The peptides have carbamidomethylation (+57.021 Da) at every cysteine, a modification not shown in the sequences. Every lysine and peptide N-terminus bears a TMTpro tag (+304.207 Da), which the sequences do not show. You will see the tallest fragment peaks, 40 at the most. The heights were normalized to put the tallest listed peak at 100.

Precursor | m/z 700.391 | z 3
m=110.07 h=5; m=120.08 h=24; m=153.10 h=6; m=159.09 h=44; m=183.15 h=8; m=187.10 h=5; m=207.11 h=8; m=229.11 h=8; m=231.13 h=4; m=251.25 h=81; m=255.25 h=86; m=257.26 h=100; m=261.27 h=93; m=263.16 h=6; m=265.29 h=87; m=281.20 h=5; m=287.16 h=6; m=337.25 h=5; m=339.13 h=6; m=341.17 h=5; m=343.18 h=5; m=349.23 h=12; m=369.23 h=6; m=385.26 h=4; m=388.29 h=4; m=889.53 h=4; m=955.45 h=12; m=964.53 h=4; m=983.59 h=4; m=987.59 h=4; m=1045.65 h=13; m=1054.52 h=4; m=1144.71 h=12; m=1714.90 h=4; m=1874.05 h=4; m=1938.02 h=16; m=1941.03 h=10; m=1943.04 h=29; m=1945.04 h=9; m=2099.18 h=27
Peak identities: 385.26 is y3 +PLR; 1045.65 is y6 +PMK; 1144.71 is y7 +V; 955.45 is b5; 1054.52 is b6 +V; 1714.90 is b9 +PMK; 120.08 is immonium F; 159.09 is immonium W
Suggested sequence: WSFDDVPMKPLR
Assignment confidence: 90%
PTMs: only the fixed ones; Chemical formula: C85[13C]14H153N19[15N]4O24S; Calculated mass: 2098.1531 Da; Explained intensity: 15%; Protein: BRCA2 and CDKN1A-interacting protein (Bccip, G3IGN7)

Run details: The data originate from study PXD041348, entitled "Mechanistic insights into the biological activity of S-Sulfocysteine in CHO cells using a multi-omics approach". Sampled organism(s): Cricetulus griseus. Sample conditions: run type: fraction series; strain: CHO-K1 GS; material: cells; extract: tryptic peptides, high pH reversed-phase fraction; fraction: fraction 4. The protease here was trypsin. Mass spectrometer used: timsTOF Pro.